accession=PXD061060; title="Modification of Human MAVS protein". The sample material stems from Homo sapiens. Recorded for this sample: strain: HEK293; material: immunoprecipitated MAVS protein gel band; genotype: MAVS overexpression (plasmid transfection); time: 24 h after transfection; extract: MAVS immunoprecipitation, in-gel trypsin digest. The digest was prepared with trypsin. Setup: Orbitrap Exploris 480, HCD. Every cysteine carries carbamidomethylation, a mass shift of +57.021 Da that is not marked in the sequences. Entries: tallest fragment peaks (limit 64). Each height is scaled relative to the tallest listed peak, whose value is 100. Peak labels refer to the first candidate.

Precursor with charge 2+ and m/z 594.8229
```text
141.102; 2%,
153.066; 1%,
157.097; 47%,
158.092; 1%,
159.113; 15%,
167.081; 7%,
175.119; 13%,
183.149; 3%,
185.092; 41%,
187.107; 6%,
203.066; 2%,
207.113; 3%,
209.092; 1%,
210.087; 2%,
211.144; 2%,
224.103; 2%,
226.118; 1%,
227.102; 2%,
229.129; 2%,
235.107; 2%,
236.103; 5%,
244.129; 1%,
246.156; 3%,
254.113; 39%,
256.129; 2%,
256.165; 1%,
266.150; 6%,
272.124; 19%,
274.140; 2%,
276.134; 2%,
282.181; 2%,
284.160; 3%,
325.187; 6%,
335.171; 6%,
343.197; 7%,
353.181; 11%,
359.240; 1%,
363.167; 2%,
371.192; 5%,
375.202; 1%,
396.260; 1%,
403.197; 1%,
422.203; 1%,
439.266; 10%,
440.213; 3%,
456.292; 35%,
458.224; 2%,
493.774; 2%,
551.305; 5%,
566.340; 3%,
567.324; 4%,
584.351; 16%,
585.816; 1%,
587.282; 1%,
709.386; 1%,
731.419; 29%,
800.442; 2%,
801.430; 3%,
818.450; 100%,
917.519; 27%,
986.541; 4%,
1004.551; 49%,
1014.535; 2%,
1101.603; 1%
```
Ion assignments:
175.119  y1 +R
246.156  y2 +A
359.240  y3 +L
456.292  y4 +P
584.351  y5 +Q
731.419  y6 +F
818.450  y7 +S
917.519  y8 +V
1004.551  y9 +S
1101.603  y10 +P
551.305  y10 2+
185.092  b2 +SP
272.124  b3 +S
371.192  b4 +V
458.224  b5 +S
158.092  y1-NH3
229.129  y2-NH3
439.266  y4-NH3
567.324  y5-NH3
800.442  y7-H2O
801.430  y7-NH3
986.541  y9-H2O
493.774  y9-H2O 2+
167.081  b2-H2O
254.113  b3-H2O
353.181  b4-H2O
440.213  b5-H2O
587.282  b6-H2O
157.097  a2
244.129  a3
343.197  a4
585.816  p-H2O 2+
159.113  internal SV-CO
183.149  internal PL-CO
187.107  internal SV
207.113  internal SF-CO
211.144  internal PL
226.118  internal QP
235.107  internal SF
256.129  internal SVS-H2O
266.150  internal PSV-H2O
274.140  internal SVS
276.134  internal FQ
282.181  internal PLA
284.160  internal PSV
363.167  internal SFQ
Suggested sequence: SPSVSFQPLAR
Est. probability: 99%
Other possibilities: none in contention
Modifications: none | Molecular formula: C53H85N15O16 | Calculated monoisotopic mass: 1187.6299 Da | Share of listed intensity explained: 93% | Cleavages seen: 10 of 10 | Protein's organism: Homo sapiens | Residues the ladder does not order: none